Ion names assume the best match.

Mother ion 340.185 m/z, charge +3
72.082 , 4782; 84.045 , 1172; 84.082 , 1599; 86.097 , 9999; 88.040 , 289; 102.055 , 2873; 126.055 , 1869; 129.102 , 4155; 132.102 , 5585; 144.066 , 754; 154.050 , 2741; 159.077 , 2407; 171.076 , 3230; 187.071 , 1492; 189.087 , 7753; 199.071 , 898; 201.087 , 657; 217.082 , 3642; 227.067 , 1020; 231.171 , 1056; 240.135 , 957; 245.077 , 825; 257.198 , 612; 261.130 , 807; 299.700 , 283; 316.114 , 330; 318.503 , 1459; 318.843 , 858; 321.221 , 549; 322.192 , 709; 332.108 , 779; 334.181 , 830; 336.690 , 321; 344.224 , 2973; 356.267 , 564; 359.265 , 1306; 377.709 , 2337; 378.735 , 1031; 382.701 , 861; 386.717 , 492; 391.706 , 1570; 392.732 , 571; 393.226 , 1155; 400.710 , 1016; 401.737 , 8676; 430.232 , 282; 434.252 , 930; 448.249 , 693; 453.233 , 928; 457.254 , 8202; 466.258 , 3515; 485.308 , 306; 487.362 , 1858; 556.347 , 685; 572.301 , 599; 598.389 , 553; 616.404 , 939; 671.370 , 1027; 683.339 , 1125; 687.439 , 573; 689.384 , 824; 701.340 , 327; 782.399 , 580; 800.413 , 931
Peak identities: 132.102 [y1 +L]; 231.171 [y2 +V]; 359.265 [y3 +K]; 487.362 [y4 +K]; 616.404 [y5 +E]; 687.439 [y6 +A]; 344.224 [y6^2]; 401.737 [y7^2 +D]; 466.258 [y8^2 +E]; 217.082 [b2 +SE]; 332.108 [b3 +D]; 598.389 [y5-18]; 299.700 [y5-18^2]; 392.732 [y7-18^2]; 393.226 [y7-17^2]; 457.254 [y8-18^2]; 199.071 [b2-18]; 189.087 [a2]; 334.181 [prec-18^3]; 159.077 [int(DA-28)]; 187.071 [int(DA)]; 201.087 [int(AE)]; 227.067 [int(ED-18)]; 245.077 [int(ED)]; 257.198 [int(KK)]; 316.114 [int(EDA)]; 356.267 [int(KKV)]; 485.308 [int(EKKV)]; 72.082 [Imm-V]; 84.045 [Imm-E-18]; 84.082 [Imm-K-17]; 86.097 [Imm-L/I]; 88.040 [Imm-D]; 102.055 [Imm-E]
First choice: SEDAEKKVL - almost certain, 99%
Modifications: none
Elemental formula: C43H75N11O17
Protein's organism: Homo sapiens
Order not fixed by the main ion series: none

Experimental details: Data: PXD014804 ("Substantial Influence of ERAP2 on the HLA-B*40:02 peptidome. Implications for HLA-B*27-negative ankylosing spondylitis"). The sample derives from Homo sapiens. Recorded for this sample: strain: HMy2.C1R transfected with HLA-B*40:02; material: B lymphoblastoid cells; extract: HLA class I-bound peptides (W6/32 immunoaffinity, acid elution). Protease treatment was omitted before the peptides were measured. The instrument was Q Exactive, and the fragmentation method was HCD.